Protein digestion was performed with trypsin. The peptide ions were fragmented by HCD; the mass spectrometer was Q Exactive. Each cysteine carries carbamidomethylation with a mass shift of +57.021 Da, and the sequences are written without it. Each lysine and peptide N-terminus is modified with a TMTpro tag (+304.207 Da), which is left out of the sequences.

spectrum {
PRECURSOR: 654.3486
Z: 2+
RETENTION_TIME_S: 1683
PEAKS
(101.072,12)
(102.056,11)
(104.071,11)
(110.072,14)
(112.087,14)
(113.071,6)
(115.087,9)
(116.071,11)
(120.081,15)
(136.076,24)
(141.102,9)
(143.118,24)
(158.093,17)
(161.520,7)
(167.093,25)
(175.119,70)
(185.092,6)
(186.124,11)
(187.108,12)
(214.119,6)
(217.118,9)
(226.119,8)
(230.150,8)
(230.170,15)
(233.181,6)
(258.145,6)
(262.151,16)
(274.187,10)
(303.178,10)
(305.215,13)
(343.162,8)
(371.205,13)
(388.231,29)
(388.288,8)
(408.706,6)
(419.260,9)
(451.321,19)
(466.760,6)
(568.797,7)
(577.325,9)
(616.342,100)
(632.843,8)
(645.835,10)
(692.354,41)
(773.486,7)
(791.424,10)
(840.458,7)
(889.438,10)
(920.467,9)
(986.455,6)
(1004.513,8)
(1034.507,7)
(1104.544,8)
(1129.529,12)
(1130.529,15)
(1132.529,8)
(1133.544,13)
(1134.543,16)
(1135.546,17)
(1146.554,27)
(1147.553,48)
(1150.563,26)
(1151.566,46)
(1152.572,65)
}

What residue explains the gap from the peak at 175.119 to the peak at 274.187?
Subtraction gives 99.068, which matches the residue mass of valine (V) (99.068).

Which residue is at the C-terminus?
Arginine [R].

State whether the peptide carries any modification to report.
Negative.

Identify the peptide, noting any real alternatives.
#1 NSADVENVR - confident, 99%

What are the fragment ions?
175.12 (y1) | 274.19 (y2) | 388.23 (y3) | 616.34 (y5) | 889.44 (y8) | 419.26 (b1) | 577.33 (b3) | 692.35 (b4) | 791.42 (b5) | 920.47 (b6) | 1034.51 (b7) | 158.09 (y1-NH3) | 371.21 (y3-NH3) | 645.84 (p-NH3^2) | 343.16 (VEN internal) | 102.06 (Imm-E) | 112.09 (Imm-R-NH3) | 305.22 (intact tag)

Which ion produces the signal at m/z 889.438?
The ion y8 accounts for m/z 889.438: the last 8 residues (SADVENVR), charge 1+.

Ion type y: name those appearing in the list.
y1, y2, y3, y5 and y8.

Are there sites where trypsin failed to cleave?
No, none.

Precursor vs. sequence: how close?
The calculated m/z comes out at 654.3474, for an error of +1.9 ppm.